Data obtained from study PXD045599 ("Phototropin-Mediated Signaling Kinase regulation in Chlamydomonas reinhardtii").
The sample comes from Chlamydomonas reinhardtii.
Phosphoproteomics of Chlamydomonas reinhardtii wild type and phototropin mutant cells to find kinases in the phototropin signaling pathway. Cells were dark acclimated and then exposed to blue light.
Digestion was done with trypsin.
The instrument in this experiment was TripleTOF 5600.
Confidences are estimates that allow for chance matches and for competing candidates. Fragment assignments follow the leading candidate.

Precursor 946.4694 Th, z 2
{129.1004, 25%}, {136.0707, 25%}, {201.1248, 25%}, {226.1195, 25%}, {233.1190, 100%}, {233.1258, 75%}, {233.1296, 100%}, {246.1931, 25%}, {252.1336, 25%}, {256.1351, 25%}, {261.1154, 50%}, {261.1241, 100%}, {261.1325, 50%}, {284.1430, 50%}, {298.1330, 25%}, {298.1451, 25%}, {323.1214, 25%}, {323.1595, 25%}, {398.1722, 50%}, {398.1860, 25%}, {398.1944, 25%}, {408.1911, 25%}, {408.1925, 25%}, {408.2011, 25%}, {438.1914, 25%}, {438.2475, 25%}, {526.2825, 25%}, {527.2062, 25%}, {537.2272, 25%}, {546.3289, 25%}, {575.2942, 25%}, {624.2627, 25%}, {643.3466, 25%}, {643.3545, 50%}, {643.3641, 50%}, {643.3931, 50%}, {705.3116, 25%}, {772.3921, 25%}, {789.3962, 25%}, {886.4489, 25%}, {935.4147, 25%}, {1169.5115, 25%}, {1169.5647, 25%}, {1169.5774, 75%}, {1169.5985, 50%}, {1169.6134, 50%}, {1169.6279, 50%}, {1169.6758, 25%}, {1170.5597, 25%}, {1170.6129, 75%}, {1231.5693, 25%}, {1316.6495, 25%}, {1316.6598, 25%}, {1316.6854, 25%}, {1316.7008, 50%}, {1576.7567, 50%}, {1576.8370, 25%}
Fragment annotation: y5 = 643.3545, y6 = 772.3921, y7 = 886.4489, y9 = 1169.5774, y10 = 1316.6495, y12 = 1576.7567, b3-18 = 298.1451, b6-18 = 705.3116
Sequence: ESVPYFPWNEPWNKV, good
PTMs: none | Elemental formula: C92H122N20O24 | Mass error: +15.9 ppm | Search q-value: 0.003 | Protein: Chlorophyll a-b binding protein, chloroplastic (CHLRE_12g508750v5, A8IKC8) | Precursor neutral mass: 1890.924 Da | Residues whose order the peaks leave open: E1-V3, P4-Y5, P7-W8, P11-V15